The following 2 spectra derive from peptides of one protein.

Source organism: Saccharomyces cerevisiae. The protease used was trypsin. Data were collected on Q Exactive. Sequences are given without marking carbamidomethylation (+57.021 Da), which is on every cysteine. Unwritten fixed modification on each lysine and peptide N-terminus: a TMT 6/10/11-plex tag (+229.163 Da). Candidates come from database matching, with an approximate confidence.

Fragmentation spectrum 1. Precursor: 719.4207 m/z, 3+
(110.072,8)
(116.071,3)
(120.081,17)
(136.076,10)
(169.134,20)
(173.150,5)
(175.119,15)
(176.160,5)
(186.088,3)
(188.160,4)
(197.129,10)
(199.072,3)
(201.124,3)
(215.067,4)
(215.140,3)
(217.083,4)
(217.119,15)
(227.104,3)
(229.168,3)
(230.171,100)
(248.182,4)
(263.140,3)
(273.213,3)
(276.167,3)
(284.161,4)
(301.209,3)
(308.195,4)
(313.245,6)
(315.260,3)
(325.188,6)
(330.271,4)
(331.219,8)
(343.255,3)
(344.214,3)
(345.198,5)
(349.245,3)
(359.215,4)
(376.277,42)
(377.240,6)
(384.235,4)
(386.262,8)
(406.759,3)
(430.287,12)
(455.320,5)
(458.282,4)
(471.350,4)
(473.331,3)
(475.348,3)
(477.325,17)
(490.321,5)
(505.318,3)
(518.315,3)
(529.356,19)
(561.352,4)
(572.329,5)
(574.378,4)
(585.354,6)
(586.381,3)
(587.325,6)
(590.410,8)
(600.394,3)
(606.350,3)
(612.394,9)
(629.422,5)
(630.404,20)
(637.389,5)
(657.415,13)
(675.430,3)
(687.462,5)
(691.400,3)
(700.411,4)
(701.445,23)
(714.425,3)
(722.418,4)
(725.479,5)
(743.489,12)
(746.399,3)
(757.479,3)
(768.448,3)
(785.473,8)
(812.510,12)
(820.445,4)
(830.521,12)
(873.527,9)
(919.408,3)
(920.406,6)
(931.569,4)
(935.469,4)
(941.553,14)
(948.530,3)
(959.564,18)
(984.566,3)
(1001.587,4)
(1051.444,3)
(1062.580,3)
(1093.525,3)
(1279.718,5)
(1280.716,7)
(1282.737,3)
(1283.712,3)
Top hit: TVVTLSEPVQGELKPT
Confidence: very high, 99%
Alternatives: nothing close
Assigned peaks: y2 = 217.119 | tag ion = 230.171 | internal PVQ = 325.188 | b1 = 331.219 | b2 = 430.287 | b3 = 529.356 | y3 = 574.378 | internal ELK = 600.394 | b4-H2O = 612.394 | b4 = 630.404 | internal GELK = 657.415 | y4 = 687.462 | b5-H2O = 725.479 | b5 = 743.489 | b6-H2O = 812.510 | b6 = 830.521 | y6 = 873.527 | a7 = 931.569 | b7-H2O = 941.553 | b7 = 959.564 | y7-NH3 = 984.566 | y7 = 1001.587

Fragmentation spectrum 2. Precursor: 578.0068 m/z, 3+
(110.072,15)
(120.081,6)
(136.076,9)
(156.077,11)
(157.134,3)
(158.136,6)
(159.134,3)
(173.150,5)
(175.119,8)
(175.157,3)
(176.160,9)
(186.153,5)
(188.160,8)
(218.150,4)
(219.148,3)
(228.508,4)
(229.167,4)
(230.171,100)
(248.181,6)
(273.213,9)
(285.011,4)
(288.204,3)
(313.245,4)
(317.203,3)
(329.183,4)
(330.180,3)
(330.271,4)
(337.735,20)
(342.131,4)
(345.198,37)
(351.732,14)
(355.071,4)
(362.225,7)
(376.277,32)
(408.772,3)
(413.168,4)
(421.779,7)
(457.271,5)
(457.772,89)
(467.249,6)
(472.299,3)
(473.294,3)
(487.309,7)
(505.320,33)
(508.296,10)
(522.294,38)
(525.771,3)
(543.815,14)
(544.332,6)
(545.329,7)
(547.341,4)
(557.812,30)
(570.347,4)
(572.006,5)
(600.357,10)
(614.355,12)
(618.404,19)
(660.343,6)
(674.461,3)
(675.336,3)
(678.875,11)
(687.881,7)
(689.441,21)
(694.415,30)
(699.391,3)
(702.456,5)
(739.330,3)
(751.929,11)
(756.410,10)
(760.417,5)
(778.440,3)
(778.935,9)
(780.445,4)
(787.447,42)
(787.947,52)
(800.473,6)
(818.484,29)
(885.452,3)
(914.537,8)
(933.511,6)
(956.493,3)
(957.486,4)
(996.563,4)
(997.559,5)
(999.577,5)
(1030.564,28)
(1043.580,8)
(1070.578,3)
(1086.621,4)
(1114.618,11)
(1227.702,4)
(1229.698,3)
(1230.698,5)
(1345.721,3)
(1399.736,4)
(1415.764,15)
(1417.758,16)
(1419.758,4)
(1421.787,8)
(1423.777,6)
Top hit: DKPDEAIEK
Confidence: very high, 99%
Alternatives: nothing close
Assigned peaks: tag ion = 230.171 | a1 = 317.203 | internal PDE = 342.131 | b1 = 345.198 | b2 2+ = 351.732 | y1 = 376.277 | internal PDEA = 413.168 | b4 2+ = 457.772 | y2-H2O = 487.309 | y2 = 505.320 | b5 2+ = 522.294 | b6 2+ = 557.812 | internal KPD = 570.347 | precursor-H2O 3+ = 572.006 | b7 2+ = 614.355 | y3 = 618.404 | a2 = 674.461 | b8 2+ = 678.875 | y4 = 689.441 | y8 2+ = 694.415 | internal KPDE = 699.391 | b2 = 702.456 | y5-H2O = 800.473 | y5 = 818.484 | b4 = 914.537 | y6 = 933.511 | y7 = 1030.564 | b5 = 1043.580 | a6 = 1086.621 | b6 = 1114.618 | b7 = 1227.702

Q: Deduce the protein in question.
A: Fatty acid synthase subunit beta (FAS1, P07149).